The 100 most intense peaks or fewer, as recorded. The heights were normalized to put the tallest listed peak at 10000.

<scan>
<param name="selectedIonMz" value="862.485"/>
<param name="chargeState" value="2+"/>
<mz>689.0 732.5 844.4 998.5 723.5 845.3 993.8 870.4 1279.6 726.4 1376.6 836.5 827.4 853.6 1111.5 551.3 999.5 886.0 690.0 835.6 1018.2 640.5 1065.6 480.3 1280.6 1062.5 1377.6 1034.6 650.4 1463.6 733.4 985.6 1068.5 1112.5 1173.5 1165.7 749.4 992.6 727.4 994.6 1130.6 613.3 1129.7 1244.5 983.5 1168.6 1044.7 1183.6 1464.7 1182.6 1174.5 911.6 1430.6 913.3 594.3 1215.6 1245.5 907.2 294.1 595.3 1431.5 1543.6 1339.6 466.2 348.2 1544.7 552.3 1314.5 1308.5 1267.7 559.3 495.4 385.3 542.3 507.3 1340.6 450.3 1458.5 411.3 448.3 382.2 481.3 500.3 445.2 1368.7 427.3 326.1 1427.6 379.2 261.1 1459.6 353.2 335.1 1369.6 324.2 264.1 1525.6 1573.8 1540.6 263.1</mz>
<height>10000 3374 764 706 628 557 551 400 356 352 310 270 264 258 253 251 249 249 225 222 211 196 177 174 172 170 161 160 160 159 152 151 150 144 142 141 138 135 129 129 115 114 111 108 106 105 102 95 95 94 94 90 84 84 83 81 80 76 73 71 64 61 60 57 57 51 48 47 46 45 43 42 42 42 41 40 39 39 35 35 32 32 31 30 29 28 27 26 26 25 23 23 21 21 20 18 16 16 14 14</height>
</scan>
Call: FLSPPALQGYVAWLR(+6) (0.99)
Modifications: a heavy SILAC label on R15
Formula: C78[13C]6H124N20O19
Calculated mass: 1722.9553 Da
Cleavages seen: 7 of 14
Protein: Myb-binding protein 1A (MYBBP1A, Q9BQG0)
Residues: 397-411
Order not fixed by the main ion series: F1-L2, P5-A6, G9-V11, A12-R15
Fragment assignments: 689.0 is y12^2+; 732.5 is y13^2+; 998.5 is y8; 723.5 is y13-H2O^2+; 870.4 is y7; 1279.6 is y11; 726.4 is b7; 1376.6 is y12; 836.5 is b8-H2O; 1111.5 is y9; 551.3 is y4; 999.5 is y8 isotope; 1280.6 is y11 isotope; 1377.6 is y12 isotope; 1112.5 is y9 isotope; 727.4 is b7 isotope; 552.3 is y4 isotope

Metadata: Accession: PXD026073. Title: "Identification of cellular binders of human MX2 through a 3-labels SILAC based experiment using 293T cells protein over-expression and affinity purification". Organism of origin: Homo sapiens. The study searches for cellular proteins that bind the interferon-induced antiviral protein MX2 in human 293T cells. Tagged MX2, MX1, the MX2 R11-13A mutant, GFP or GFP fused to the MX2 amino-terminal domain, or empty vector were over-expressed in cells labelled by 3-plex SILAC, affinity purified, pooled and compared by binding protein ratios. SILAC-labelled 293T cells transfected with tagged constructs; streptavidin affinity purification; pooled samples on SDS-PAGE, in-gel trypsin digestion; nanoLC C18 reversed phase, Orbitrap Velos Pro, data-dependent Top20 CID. The sample: strain: 293T; material: cell lysate; extract: streptavidin affinity purification. The proteins were cleaved with trypsin. The peptides were measured on LTQ Orbitrap Velos. Expect fragment mass errors of up to 0.5 m/z.